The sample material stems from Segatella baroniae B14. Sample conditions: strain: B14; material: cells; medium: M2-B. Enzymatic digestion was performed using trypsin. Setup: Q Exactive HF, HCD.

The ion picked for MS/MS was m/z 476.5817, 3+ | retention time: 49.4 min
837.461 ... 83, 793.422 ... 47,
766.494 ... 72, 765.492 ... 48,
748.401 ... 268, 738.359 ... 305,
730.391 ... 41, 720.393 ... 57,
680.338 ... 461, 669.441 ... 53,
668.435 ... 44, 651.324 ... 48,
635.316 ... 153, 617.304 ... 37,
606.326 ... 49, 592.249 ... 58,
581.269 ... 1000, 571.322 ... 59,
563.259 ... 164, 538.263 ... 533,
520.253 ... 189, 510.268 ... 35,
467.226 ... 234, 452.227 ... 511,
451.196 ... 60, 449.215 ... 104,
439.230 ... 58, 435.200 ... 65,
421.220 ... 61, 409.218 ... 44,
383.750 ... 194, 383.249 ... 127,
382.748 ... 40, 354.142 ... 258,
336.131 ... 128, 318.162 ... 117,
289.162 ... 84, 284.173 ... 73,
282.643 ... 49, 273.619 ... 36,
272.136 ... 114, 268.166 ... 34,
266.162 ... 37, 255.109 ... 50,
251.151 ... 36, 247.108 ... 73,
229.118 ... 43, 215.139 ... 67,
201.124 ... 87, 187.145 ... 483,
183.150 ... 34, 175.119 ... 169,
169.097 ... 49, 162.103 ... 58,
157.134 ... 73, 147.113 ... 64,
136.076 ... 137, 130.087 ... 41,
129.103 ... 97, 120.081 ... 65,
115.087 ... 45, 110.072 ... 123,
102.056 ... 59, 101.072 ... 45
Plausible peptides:
1. ESHIAPLVEYNR [very high, 99%]
Modified residues: none | Precursor error: +2.0 ppm | Backbone bonds with an ion: 10 of 11 | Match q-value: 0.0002 | Protein match: Outer membrane protein beta-barrel domain-containing protein (PBR_2786, D8DZ73) | Organism: Segatella baroniae | Precursor neutral mass: 1426.723 Da | Order not fixed by the main ion series: E1-S2
Identified fragments:
837.461 ... 83 <none>, 793.422 ... 47 <y6>,
766.494 ... 72 <none>, 765.492 ... 48 <none>,
748.401 ... 268 <b7>, 738.359 ... 305 <none>,
730.391 ... 41 <b7-H2O>, 720.393 ... 57 <none>,
680.338 ... 461 <y5>, 669.441 ... 53 <none>,
668.435 ... 44 <none>, 651.324 ... 48 <none>,
635.316 ... 153 <b6>, 617.304 ... 37 <b6-H2O>,
606.326 ... 49 <y10 2+>, 592.249 ... 58 <none>,
581.269 ... 1000 <y4>, 571.322 ... 59 <none>,
563.259 ... 164 <y4-H2O>, 538.263 ... 533 <b5>,
520.253 ... 189 <b5-H2O>, 510.268 ... 35 <a5>,
467.226 ... 234 <b4>, 452.227 ... 511 <y3>,
451.196 ... 60 <none>, 449.215 ... 104 <b4-H2O>,
439.230 ... 58 <a4>, 435.200 ... 65 <y3-NH3>,
421.220 ... 61 <none>, 409.218 ... 44 <internal SHIA>,
383.750 ... 194 <none>, 383.249 ... 127 <none>,
382.748 ... 40 <none>, 354.142 ... 258 <b3>,
336.131 ... 128 <b3-H2O>, 318.162 ... 117 <b6 2+>,
289.162 ... 84 <y2>, 284.173 ... 73 <none>,
282.643 ... 49 <none>, 273.619 ... 36 <none>,
272.136 ... 114 <y2-NH3>, 268.166 ... 34 <none>,
266.162 ... 37 <none>, 255.109 ... 50 <none>,
251.151 ... 36 <internal HI>, 247.108 ... 73 <none>,
229.118 ... 43 <internal VE>, 215.139 ... 67 <none>,
201.124 ... 87 <internal VE-CO>, 187.145 ... 483 <none>,
183.150 ... 34 <none>, 175.119 ... 169 <y1>,
169.097 ... 49 <internal AP>, 162.103 ... 58 <none>,
157.134 ... 73 <none>, 147.113 ... 64 <none>,
136.076 ... 137 <immonium Y>, 130.087 ... 41 <none>,
129.103 ... 97 <none>, 120.081 ... 65 <none>,
115.087 ... 45 <none>, 110.072 ... 123 <immonium H>,
102.056 ... 59 <a1>, 101.072 ... 45 <none>